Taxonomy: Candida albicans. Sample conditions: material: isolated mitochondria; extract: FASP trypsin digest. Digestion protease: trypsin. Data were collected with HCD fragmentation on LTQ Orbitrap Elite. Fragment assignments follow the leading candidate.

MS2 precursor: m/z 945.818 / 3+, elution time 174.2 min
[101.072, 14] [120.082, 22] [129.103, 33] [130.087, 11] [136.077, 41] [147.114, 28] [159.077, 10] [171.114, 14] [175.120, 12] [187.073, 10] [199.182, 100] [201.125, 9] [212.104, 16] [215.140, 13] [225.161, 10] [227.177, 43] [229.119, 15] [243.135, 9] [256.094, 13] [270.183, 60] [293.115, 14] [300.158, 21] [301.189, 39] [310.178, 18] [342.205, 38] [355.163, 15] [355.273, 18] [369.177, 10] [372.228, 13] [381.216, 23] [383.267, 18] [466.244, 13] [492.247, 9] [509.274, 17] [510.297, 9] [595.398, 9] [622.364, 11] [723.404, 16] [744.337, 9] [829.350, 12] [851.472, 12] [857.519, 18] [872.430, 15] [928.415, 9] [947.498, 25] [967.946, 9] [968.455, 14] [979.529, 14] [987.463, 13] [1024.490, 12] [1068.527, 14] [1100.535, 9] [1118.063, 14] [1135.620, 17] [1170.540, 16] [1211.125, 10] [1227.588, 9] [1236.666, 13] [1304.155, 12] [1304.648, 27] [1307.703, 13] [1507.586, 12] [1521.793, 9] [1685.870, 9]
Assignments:
- y1 +R, 175.120
- y3 +QY, 466.244
- y5 +YD, 744.337
- y6 +K, 872.430
- y7 +D, 987.463
- y8 +I, 1100.535
- y15²⁺, 967.946
- y16²⁺ +I, 1024.490
- y18²⁺ +YE, 1170.540
- b2 +LG, 171.114
- b3 +V, 270.183
- b4 +L, 383.267
- a4, 355.273
- int(EIG), 300.158
- immonium Q, 101.072
- immonium Y, 136.077
- y15²⁺ M+1, 968.455
Interpretation: LGVLIYEIGELEDQYIDKYDQYR
Confidence: 90%
Other possibilities: none found
Modifications: none
Molecular formula: C130H195N29O42
Monoisotopic mass: 2834.4014 Da